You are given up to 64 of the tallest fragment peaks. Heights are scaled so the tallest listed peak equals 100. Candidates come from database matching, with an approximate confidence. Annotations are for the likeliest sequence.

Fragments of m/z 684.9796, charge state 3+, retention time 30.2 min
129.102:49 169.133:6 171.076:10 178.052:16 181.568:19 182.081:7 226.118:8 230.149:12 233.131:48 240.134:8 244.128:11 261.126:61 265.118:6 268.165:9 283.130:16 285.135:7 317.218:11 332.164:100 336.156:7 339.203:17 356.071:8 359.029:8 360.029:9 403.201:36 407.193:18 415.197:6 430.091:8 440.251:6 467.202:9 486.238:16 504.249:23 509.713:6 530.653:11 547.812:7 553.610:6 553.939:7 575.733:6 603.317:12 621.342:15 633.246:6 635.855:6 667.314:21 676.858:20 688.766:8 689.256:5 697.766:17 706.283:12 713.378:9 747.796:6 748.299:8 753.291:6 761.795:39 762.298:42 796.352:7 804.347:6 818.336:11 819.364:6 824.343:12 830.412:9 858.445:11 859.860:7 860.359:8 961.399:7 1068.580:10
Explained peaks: {"y3": 317.22, "b9^2+": 509.71, "b11^2+": 633.25, "b12-18^2+": 688.77, "b12-17^2+": 689.26, "b12^2+": 697.77, "b13-17^2+": 753.29, "b13^2+": 761.80, "b13^2+ 13C": 762.30, "b14^2+": 818.34, "b7": 824.34, "b15-18^2+": 859.86, "b15-18^2+ 13C": 860.36, "b8": 961.40}
Call: ARYGESC(cam)HGC(cam)SEQITKGL - 90%
Bond coverage: 8 of 17
Measured neutral mass: 2051.917 Da
Residues whose order the peaks leave open: A1-C7, C10-S11, K16-L18

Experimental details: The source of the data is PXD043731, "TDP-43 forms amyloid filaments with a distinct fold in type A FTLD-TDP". This sample is of Homo sapiens origin. Sarkosyl-insoluble, pronase-treated TDP-43 filaments dissolved in HFIP, reduced, alkylated, chymotrypsin-digested, STAGE-tip fractionated; nanoLC C18 (HSS T3) on Orbitrap Eclipse, DDA HCD MS2. The peptides come from proteins digested with chymotrypsin. Recorded with HCD fragmentation (instrument: Orbitrap Eclipse).